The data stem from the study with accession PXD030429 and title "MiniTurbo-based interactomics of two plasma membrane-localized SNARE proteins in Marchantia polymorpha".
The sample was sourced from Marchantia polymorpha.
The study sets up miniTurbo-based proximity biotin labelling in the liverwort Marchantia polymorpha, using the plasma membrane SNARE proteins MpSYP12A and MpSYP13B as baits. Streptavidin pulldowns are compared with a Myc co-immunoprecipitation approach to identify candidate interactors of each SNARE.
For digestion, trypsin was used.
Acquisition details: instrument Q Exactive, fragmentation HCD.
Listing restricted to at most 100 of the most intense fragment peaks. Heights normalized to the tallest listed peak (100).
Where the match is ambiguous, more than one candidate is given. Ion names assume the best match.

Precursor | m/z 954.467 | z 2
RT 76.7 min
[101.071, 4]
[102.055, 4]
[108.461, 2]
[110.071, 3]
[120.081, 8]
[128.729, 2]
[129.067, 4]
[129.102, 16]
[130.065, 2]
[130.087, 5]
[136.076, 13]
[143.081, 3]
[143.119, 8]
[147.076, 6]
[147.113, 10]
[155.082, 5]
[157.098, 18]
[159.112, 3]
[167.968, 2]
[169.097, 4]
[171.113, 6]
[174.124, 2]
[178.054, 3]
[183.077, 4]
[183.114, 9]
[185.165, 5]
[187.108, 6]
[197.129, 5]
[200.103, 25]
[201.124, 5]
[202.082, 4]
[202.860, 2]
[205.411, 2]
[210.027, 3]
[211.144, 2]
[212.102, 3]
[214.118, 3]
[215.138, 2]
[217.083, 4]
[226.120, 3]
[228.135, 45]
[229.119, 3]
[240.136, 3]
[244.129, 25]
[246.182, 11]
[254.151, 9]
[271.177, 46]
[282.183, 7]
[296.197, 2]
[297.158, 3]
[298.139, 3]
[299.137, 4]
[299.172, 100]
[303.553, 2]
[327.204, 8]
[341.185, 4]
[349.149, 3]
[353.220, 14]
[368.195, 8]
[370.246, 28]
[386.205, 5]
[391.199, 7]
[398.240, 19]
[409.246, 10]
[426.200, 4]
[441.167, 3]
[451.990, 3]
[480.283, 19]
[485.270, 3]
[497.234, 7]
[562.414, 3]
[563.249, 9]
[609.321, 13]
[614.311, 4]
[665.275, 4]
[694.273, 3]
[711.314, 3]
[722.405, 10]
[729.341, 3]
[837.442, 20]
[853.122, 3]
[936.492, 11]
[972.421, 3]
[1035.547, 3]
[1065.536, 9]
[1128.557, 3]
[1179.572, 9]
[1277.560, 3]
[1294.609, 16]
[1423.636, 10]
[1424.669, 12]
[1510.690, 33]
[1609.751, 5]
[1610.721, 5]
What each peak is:
m/z 147.113: y1 +K
m/z 246.182: y2 +V
m/z 409.246: y3 +Y
m/z 480.283: y4 +A
m/z 609.321: y5 +E
m/z 722.405: y6 +L
m/z 837.442: y7 +D
m/z 936.492: y8 +V
m/z 1065.536: y9 +E
m/z 1179.572: y10 +N
m/z 1294.609: y11 +D
m/z 1423.636: y12 +E
m/z 1510.690: y13 +S
m/z 1609.751: y14 +V
m/z 157.098: b2 +VG
m/z 228.135: b3 +A
m/z 299.172: b4 +A
m/z 398.240: b5 +V
m/z 485.270: b6 +S
m/z 614.311: b7 +E
m/z 729.341: b8 +D
m/z 972.421: b10 +NE
m/z 130.087: y1-NH3
m/z 129.102: a2
m/z 271.177: a4
m/z 370.246: a5
m/z 101.071: int GA-CO
m/z 129.067: int GA
m/z 143.081: int AA
m/z 143.119: int AV-CO
m/z 159.112: int VS-CO
m/z 169.097: int VS-H2O
m/z 171.113: int AV
m/z 187.108: int VS
m/z 200.103: int GAA
m/z 201.124: int EV-CO
m/z 217.083: int SE
m/z 229.119: int EV
m/z 102.055: immonium E
m/z 136.076: immonium Y
Peptide matches: {"VGAAVSEDNEVDLEAYVK": 0.99}
Modifications: none
Calculated mass: 1906.9160 Da
Intensity explained: 69%
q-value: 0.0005
Source protein: Small ribosomal subunit protein uS9c (AXG93_4012s1340, A0A176VLC2)
Precursor neutral mass: 1906.919 Da
Peptide ends: one end was not made by the enzyme
Residues whose order the peaks leave open: V1-G2